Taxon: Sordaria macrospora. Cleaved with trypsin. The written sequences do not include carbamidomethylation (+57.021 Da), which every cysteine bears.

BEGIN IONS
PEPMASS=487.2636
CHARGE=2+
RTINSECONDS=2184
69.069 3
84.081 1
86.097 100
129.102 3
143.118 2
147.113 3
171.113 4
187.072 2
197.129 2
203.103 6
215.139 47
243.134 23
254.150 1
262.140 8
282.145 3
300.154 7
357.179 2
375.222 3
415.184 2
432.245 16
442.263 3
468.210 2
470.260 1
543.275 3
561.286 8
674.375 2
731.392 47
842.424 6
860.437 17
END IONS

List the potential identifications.
1. IEGLEGLDK | 99%

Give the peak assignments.
84.081 [immonium K-NH3] | 86.097 [immonium L/I] | 129.102 [y1-H2O] | 143.118 [int GL-CO] | 147.113 [y1] | 171.113 [int GL] | 187.072 [int EG] | 215.139 [a2] | 243.134 [b2] | 262.140 [y2] | 282.145 [b3-H2O] | 300.154 [b3] | 357.179 [int GLEG] | 375.222 [y3] | 415.184 [int EGLD] | 432.245 [y4] | 543.275 [y5-H2O] | 561.286 [y5] | 674.375 [y6] | 731.392 [y7] | 842.424 [y8-H2O] | 860.437 [y8]

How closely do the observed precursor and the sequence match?
The computed m/z is 487.2637; the error is therefore -0.1 ppm.

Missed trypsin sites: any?
No missed cleavages.